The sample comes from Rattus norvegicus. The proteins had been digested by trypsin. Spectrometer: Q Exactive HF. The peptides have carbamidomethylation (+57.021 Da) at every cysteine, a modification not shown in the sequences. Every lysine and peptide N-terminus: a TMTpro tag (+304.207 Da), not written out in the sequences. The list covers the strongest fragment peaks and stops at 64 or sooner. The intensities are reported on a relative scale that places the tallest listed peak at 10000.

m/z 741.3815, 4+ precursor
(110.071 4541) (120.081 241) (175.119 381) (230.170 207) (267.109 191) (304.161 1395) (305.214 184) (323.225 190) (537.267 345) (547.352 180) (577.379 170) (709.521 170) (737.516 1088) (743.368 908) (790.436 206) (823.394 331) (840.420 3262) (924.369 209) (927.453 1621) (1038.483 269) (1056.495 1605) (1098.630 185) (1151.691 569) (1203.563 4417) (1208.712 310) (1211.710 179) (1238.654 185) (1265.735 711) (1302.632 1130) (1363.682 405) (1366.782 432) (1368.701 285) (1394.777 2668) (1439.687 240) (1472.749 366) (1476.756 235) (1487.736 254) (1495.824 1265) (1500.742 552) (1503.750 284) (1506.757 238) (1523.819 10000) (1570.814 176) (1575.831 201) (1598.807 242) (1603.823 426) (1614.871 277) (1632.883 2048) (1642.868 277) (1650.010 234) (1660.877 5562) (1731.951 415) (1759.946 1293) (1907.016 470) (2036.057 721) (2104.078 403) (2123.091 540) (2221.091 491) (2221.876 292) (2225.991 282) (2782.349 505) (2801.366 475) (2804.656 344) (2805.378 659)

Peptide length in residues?
Residue count: 21.

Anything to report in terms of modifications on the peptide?
No reportable modification.

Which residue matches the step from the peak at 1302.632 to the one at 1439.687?
The gap comes to 137.055. The residue that fits is histidine (H), residue mass 137.059.

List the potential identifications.
KPSTEGGEEHVFESPPVQDER [very high]

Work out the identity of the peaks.
175.119  y1
304.161  y2
743.368  y6
840.420  y7
927.453  y8
1056.495  y9
1203.563  y10
1302.632  y11
1439.687  y12
2225.991  y20
737.516  b1
1151.691  b5
1208.712  b6
1265.735  b7
1394.777  b8
1523.819  b9
1660.877  b10
1759.946  b11
1907.016  b12
2036.057  b13
2123.091  b14
823.394  y7-NH3
1038.483  y9-H2O
1642.868  b10-H2O
709.521  a1
1366.782  a8
1495.824  a9
1632.883  a10
1731.951  a11
267.109  internal EH
537.267  internal PPVQD
110.071  imm. H
120.081  imm. F
305.214  tag ion

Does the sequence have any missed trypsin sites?
It has none.